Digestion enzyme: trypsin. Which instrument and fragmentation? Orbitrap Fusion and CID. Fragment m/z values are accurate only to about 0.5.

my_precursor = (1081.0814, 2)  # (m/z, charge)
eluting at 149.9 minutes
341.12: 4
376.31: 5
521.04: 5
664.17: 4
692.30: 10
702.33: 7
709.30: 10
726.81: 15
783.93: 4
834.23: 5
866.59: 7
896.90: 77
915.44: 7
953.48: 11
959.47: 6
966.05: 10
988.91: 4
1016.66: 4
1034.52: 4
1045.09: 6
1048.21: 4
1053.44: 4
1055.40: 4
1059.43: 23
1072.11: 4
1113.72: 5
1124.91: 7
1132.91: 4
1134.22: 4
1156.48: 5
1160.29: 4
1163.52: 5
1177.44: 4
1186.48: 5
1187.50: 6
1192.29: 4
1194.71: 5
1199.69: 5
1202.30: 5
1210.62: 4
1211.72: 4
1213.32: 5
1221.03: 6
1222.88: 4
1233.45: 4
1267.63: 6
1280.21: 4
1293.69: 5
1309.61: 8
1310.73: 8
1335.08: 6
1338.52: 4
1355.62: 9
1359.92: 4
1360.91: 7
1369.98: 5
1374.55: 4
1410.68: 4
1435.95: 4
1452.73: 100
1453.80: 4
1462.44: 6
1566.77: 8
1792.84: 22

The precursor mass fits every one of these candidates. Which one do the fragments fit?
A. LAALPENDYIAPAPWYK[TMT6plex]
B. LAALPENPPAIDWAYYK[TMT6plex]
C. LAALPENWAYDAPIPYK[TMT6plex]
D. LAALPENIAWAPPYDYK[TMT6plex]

The answer is B.

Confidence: 99%
Peaks accounted for: [(341.12, "a(4)"), (376.31, "y(1)"), (692.30, "b(7)-NH3"), (702.33, "y(3)"), (709.30, "b(7)"), (726.81, "y(10)++"), (783.93, "y(11)++"), (896.90, "y(13)++"), (953.48, "y(14)++"), (959.47, "y(5)"), (988.91, "y(15)++"), (1072.11, "prec-H2O++"), (1187.50, "y(7)"), (1355.62, "y(9)"), (1452.73, "y(10)"), (1453.80, "y(10) M+1"), (1566.77, "y(11)"), (1792.84, "y(13)")]